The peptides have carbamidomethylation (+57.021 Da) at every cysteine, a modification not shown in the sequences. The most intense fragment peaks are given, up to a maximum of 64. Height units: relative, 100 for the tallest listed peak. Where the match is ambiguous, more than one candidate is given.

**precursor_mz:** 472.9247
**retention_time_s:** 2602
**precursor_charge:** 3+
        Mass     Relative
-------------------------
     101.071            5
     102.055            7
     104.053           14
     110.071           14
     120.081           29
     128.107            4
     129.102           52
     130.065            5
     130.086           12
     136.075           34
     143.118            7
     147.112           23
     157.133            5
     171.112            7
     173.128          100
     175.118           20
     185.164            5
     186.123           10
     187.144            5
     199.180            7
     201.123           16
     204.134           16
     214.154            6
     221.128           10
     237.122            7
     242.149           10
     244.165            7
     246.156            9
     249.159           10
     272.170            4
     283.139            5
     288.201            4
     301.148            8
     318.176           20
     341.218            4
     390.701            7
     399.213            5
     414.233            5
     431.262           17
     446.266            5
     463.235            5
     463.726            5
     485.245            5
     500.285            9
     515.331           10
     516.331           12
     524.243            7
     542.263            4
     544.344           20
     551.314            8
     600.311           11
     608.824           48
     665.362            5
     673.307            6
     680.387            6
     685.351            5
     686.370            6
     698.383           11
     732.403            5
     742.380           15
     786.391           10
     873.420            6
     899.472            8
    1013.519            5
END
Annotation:
173.128,a2
129.102,y1-H2O
608.824,y11 2+
147.112,y1
544.344,y5
318.176,y3
431.262,y4
201.123,b2
204.134,y2
742.380,b7
104.053,imm(M)
130.086,y1-NH3
600.311,y11-NH3 2+
186.123,y2-H2O
551.314,y10 2+
301.148,y3-NH3
873.420,b8
665.362,y12 2+
485.245,b9-NH3 2+
732.403,y7
414.233,y4-NH3
341.218,int LLN
Putative IDs:
#1 SIDRVNGMLLNGK: secure, 99%
Modifications: none; Calculated mass: 1415.7555 Da; Cleavages seen: 10 of 12; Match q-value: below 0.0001; Organism: Nasonia vitripennis; Order not fixed by the main ion series: R4-N6

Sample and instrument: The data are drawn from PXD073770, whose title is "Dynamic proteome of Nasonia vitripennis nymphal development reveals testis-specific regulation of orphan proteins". The sample was sourced from Nasonia vitripennis. The protease used was trypsin. What were the spectra measured on? Q Exactive HF.